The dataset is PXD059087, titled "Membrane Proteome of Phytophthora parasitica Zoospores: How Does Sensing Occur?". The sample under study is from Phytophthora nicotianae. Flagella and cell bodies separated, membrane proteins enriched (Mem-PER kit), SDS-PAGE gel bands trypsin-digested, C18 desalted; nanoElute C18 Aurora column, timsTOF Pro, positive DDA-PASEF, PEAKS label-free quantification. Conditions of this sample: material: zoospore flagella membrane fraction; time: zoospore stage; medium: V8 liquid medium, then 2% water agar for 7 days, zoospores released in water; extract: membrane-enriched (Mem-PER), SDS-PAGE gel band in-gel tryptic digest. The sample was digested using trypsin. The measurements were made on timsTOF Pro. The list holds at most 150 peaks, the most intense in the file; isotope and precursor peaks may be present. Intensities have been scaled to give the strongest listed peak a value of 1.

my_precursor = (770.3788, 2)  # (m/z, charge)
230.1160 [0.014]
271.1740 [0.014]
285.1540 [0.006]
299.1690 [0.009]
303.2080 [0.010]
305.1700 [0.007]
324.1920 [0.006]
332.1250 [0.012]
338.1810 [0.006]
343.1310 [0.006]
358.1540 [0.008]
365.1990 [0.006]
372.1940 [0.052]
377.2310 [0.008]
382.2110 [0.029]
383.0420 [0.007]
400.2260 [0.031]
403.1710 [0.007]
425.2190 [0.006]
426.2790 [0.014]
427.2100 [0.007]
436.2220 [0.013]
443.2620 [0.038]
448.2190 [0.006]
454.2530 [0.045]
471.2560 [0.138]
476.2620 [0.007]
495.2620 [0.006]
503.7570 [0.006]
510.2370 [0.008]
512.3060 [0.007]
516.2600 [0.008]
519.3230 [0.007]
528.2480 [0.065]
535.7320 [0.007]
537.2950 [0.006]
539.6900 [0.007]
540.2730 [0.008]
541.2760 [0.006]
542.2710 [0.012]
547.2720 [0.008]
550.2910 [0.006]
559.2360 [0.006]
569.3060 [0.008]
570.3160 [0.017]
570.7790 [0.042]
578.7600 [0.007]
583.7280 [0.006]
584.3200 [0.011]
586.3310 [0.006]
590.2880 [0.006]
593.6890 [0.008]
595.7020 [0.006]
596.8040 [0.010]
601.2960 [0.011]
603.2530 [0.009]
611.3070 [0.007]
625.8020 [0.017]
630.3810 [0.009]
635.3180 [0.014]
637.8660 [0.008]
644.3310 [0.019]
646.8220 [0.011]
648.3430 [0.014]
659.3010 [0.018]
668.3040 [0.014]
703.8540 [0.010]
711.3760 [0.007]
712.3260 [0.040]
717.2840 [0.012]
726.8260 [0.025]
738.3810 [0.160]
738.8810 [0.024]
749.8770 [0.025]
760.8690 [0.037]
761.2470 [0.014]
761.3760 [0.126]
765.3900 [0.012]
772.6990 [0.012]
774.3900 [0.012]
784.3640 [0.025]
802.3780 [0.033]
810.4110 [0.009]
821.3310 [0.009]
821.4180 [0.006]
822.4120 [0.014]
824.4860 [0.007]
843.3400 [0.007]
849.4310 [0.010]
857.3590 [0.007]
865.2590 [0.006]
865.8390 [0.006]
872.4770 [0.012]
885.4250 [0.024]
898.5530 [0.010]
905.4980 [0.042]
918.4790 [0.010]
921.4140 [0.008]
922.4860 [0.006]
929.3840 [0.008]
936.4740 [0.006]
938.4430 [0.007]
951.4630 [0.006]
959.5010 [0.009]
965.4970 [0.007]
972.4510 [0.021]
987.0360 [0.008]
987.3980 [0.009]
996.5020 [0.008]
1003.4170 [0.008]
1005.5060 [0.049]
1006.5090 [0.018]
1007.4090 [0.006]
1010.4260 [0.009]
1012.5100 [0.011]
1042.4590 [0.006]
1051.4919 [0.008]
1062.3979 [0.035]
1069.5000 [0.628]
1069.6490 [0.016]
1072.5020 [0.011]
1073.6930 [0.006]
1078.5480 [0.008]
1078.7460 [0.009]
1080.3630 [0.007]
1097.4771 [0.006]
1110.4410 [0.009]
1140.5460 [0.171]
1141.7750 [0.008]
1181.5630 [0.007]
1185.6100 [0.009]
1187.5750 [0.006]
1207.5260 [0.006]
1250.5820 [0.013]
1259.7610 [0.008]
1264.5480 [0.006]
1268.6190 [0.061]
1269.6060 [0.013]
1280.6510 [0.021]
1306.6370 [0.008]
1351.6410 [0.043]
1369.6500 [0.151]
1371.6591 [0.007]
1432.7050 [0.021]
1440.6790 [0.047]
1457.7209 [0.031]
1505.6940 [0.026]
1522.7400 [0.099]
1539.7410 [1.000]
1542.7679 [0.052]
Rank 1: VATQAPSM[Oxidation]PLGLHSD [very strong, 99%]
PTMs: oxidation on M8
Theoretical neutral mass: 1538.7399 Da
Precursor error: +2.0 ppm
Bond coverage: 10 of 14
Precursor neutral mass: 1538.743 Da
Residues the ladder does not order: P9-L10, G11-S14
Fragment ions: 230.1160 (int TQ), 382.2110 (b4-H2O), 400.2260 (b4), 443.2620 (a5), 471.2560 (b5), 510.2370 (y5-H2O), 528.2480 (y5), 542.2710 (int PSM[Oxidation]PL), 550.2910 (b6-H2O), 570.7790 (y11 2+), 625.8020 (y12-H2O 2+), 703.8540 (b14 2+), 712.3260 (y14-NH3 2+), 738.3810 (y7), 761.3760 (p-H2O 2+), 774.3900 (a8), 784.3640 (b8-H2O), 802.3780 (b8), 821.4180 (y8-CH4SO), 885.4250 (y8), 972.4510 (y9), 1005.5060 (y10-CH4SO), 1006.5090 (y10-CH4SO M+1), 1012.5100 (b10), 1051.4919 (y10-H2O), 1069.5000 (y10), 1140.5460 (y11), 1250.5820 (y12-H2O), 1268.6190 (y12), 1351.6410 (y13-H2O), 1369.6500 (y13), 1440.6790 (y14)